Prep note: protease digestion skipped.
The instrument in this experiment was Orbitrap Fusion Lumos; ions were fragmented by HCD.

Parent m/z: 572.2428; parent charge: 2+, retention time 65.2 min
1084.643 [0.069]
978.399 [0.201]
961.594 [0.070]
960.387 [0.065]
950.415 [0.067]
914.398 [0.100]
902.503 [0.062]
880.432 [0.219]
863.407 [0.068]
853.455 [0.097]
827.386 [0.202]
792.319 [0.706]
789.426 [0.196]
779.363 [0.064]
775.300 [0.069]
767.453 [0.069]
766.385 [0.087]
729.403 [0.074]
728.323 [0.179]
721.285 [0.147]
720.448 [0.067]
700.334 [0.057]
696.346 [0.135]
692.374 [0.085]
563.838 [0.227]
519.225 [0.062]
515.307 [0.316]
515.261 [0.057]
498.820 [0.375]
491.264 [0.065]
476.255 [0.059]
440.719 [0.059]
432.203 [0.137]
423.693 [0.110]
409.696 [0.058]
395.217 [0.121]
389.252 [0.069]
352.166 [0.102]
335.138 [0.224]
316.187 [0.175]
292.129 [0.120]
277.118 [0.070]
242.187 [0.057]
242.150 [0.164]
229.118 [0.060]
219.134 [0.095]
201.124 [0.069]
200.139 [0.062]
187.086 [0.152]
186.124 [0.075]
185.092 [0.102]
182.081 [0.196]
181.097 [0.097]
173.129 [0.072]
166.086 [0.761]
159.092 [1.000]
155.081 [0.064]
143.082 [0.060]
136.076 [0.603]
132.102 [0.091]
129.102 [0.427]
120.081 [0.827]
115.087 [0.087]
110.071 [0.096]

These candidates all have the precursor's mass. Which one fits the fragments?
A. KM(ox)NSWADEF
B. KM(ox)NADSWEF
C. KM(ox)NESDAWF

C
Looking at matched b and y ions, we get 2 for A, 2 for B and 6 for C.

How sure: 99%
Assigned peaks:
- imm(F), 120.081
- imm(W), 159.092
- y(1), 166.086
- y(2), 352.166
- b(4), 519.225
- b(6), 721.285
- b(7)-CH4SO, 728.323
- b(7)-NH3, 775.300
- b(7), 792.319
- b(8)-CH4SO, 914.398
- b(8)-H2O, 960.387
- b(8), 978.399